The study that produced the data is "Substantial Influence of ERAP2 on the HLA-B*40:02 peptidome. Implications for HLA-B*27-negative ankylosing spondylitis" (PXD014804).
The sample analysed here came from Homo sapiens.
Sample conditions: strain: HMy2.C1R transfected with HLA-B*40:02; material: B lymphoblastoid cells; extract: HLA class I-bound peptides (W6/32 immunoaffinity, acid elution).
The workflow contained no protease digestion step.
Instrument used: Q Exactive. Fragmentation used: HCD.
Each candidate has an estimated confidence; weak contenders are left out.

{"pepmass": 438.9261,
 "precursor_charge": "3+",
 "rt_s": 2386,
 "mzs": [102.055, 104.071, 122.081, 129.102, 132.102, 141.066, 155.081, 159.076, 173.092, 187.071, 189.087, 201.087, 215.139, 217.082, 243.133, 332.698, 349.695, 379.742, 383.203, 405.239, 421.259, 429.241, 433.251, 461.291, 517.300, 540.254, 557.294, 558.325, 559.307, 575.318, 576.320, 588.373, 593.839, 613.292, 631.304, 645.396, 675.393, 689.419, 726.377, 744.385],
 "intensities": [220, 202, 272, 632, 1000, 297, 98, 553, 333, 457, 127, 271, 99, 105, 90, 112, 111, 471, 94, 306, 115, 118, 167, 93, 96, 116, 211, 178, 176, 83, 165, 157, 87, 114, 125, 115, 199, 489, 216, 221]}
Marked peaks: 132.10 is y1 | 517.30 is y4 | 645.40 is y5 | 379.74 is y6²⁺ | 593.84 is y10²⁺ | 557.29 is b5 | 243.13 is y2-H2O | 433.25 is p-NH3³⁺ | 102.06 is Imm-E
Best match: KEIADLKKQEL (0.99)
Calculated monoisotopic mass: 1313.7555 Da | Share of listed intensity explained: 27% | Cleavages seen: 5 of 10 | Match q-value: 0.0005 | Observed mass: 1313.756 Da | Order not fixed by the main ion series: E2-D5, K8-E10